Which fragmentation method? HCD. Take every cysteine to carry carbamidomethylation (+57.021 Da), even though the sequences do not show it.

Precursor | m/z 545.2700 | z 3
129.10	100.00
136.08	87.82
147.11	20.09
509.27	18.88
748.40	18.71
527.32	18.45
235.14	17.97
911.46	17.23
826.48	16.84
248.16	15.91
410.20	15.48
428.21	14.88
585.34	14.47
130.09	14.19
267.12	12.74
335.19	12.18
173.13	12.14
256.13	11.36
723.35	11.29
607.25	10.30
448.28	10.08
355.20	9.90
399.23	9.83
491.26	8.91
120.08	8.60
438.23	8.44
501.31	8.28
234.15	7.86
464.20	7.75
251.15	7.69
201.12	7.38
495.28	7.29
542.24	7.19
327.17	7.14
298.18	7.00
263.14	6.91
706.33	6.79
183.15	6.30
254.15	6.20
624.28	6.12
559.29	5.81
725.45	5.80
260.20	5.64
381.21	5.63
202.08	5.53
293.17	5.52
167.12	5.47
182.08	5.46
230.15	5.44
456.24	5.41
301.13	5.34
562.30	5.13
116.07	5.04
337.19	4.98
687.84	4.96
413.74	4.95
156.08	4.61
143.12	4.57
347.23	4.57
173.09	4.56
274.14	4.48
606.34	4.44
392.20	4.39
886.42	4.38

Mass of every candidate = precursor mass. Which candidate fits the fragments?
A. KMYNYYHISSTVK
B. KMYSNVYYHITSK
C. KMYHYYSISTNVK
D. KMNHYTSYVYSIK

Best fit: B

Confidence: 0.90
Fragment ions: 129.10 -> y1-H2O, 130.09 -> y1-NH3, 136.08 -> imm Y, 147.11 -> y1, 234.15 -> y2, 293.17 -> y5++, 335.19 -> y3, 448.28 -> y4, 456.24 -> y7++, 464.20 -> internal YYH, 585.34 -> y5, 607.25 -> b5-NH3, 624.28 -> b5, 687.84 -> y11++, 706.33 -> b6-NH3, 723.35 -> b6, 748.40 -> y6, 886.42 -> b7, 911.46 -> y7